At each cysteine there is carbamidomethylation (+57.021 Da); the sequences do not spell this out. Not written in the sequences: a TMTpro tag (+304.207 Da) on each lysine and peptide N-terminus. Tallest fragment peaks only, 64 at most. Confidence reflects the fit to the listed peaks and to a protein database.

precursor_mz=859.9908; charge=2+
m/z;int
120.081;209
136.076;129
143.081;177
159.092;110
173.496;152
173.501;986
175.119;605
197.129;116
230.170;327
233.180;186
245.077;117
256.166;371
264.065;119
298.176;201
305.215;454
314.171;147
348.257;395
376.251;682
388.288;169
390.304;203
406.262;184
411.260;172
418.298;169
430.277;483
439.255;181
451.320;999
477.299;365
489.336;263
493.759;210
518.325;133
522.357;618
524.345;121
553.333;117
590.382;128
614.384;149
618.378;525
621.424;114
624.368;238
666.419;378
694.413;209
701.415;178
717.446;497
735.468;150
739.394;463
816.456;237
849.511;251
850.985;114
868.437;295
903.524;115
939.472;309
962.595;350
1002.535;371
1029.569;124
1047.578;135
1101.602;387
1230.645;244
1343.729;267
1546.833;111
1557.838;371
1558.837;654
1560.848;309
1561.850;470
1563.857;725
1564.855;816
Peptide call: ALEVWGSLEALAR
Assignment confidence: 99%
Modifications: only the fixed ones; Molecular formula: C72[13C]7H128N18[15N]2O22; Calculated monoisotopic mass: 1717.9688 Da; Precursor error: -1.0 ppm; Matched intensity: 34%; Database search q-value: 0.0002; Protein match: Proton-coupled zinc antiporter SLC30A9, mitochondrial (Slc30a9, A0A8I5ZUD8); Organism: Rattus norvegicus; Neutral mass: 1717.967 Da; Residues the ladder does not order: G6-S7, L8-E9, A10-A12
Peaks accounted for:
| m/z | ion |
|---|---|
| 159.092 | W immonium |
| 175.119 | y1 |
| 256.166 | int(ALA) |
| 305.215 | whole tag |
| 314.171 | int(LEA) |
| 348.257 | a1 |
| 376.251 | b1 |
| 430.277 | y4 |
| 489.336 | b2 |
| 590.382 | a3 |
| 618.378 | b3 |
| 717.446 | b4 |
| 816.456 | y8 |
| 850.985 | precursor-H2O^2 |
| 903.524 | b5 |
| 1002.535 | y9 |
| 1029.569 | b7-H2O |
| 1047.578 | b7 |
| 1101.602 | y10 |
| 1230.645 | y11 |
| 1343.729 | y12 |

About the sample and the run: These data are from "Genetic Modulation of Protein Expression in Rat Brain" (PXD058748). The sample was sourced from Rattus norvegicus. The sample: material: whole brain. Peptides were generated by digestion with trypsin. MS instrument: Orbitrap Fusion | fragmentation: HCD.